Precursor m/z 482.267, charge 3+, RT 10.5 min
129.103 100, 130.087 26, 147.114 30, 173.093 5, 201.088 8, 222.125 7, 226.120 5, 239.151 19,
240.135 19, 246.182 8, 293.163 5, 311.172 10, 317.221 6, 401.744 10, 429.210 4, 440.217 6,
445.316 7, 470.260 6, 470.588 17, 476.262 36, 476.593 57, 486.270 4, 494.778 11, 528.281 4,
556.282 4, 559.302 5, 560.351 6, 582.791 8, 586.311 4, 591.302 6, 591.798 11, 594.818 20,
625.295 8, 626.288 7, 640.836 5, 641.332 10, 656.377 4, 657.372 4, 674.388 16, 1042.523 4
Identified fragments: {"147.114": "y1 +K", "246.182": "y2 +V", "317.221": "y3 +A", "445.316": "y4 +K", "674.388": "y6 +ND", "401.744": "y7(2+) +K", "494.778": "y9(2+) +AD", "559.302": "y10(2+) +E", "594.818": "y11(2+) +A", "528.281": "b5", "129.103": "y1-H2O", "130.087": "y1-NH3", "656.377": "y6-H2O", "239.151": "b2-H2O", "240.135": "b2-NH3", "311.172": "b3-NH3", "440.217": "b4-NH3", "625.295": "b6-H2O", "626.288": "b6-NH3", "556.282": "b10-NH3(2+)", "591.302": "b11-H2O(2+)", "591.798": "b11-NH3(2+)", "640.836": "b12-H2O(2+)", "641.332": "b12-NH3(2+)", "476.262": "parent-H2O(3+)", "476.593": "parent-NH3(3+)", "173.093": "int. AE-CO", "201.088": "int. AE", "429.210": "int. ADKN", "486.270": "int. KNDK"}
Best candidate: QKAEADKNDKAVK
How sure: 0.99
Formula: C60H105N19O22
Calculated monoisotopic mass: 1443.7682 Da
Matched intensity: 88%
Backbone bonds with an ion: 10 of 12
Neutral mass: 1443.779 Da

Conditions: The biological material was derived from Homo sapiens. The sample: extract: whole proteome; method: triplex SILAC (light/medium/heavy), basic reversed-phase fractionation, Q Exactive; silac mix: light DMSO, medium lenalidomide 1 uM, heavy lenalidomide 10 uM; fraction: A. Digest: trypsin. Spectra were acquired by HCD fragmentation.